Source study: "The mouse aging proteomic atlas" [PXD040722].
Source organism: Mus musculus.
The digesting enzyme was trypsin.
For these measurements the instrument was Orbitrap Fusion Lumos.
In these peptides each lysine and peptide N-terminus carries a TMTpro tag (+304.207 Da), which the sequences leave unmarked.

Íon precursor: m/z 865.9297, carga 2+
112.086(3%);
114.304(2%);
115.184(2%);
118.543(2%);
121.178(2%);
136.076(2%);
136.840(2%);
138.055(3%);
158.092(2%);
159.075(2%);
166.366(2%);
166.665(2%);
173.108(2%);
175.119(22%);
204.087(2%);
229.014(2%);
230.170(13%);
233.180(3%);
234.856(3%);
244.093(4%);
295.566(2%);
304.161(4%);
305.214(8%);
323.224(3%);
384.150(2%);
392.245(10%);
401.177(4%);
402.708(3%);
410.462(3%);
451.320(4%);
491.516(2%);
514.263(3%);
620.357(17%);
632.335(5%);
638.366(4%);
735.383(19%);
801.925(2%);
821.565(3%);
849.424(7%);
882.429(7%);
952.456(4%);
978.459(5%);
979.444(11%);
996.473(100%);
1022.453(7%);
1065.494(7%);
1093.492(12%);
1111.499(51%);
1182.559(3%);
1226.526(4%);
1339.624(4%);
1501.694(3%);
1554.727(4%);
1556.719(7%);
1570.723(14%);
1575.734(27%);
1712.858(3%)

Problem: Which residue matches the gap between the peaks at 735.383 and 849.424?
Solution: Observed 114.041, residue mass 114.043, matched to asparagine (N).

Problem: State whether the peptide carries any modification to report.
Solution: Yes. Present: deamidation on N4.

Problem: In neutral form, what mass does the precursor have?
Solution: 1729.845 Da, where the mass equals 2 times (m/z − 1.00728).

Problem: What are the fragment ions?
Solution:
- 175.119: y1+ +R
- 304.161: y2+ +E
- 632.335: y5+ +TLN
- 882.429: y7+ +YS
- 996.473: y8+ +N
- 1111.499: y9+ +N[Deamidated]
- 1226.526: y10+ +D
- 392.245: b1+ +S
- 620.357: b3+ +LD
- 735.383: b4+ +N[Deamidated]
- 849.424: b5+ +N
- 158.092: y1-NH3+
- 401.177: y3-NH3+
- 514.263: y4-NH3+
- 978.459: y8-H2O+
- 979.444: y8-NH3+
- 1093.492: y9-H2O+
- 1182.559: b8-H2O+
- 244.093: int(NE)
- 112.086: immonium R-NH3
- 136.076: immonium Y
- 305.214: tag ion

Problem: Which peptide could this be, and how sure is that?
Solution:
1) SLDN[Deamidated]NYSTLNER, very strong